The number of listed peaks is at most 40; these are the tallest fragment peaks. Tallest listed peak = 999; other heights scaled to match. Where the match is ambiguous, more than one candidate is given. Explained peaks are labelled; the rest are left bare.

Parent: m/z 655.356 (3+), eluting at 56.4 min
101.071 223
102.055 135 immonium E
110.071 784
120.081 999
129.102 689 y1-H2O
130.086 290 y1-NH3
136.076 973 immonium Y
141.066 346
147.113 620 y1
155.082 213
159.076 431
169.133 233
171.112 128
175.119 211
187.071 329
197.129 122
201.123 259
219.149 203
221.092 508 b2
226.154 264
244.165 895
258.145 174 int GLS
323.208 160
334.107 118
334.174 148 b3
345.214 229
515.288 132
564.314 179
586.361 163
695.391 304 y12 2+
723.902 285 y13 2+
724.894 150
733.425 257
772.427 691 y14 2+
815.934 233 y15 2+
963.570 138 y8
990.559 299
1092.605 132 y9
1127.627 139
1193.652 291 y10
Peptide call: YGLSPGPVTESTRPVYLK (0.99)
Chemical formula: C90H142N22O27
Monoisotopic mass: 1963.0415 Da
Intensity explained: 43%
Bond coverage: 9 of 17
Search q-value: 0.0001
Observed mass: 1963.046 Da

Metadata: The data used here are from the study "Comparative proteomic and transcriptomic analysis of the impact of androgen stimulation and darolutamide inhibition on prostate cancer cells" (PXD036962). In terms of species, the sample is from Homo sapiens. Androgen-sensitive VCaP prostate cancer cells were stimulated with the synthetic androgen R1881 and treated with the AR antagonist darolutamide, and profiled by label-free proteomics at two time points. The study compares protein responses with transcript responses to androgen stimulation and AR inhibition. The sample: strain: VCaP; material: prostate cancer cell line. Proteolysis was carried out with trypsin. Instrument = Q Exactive Plus; fragmentation = HCD.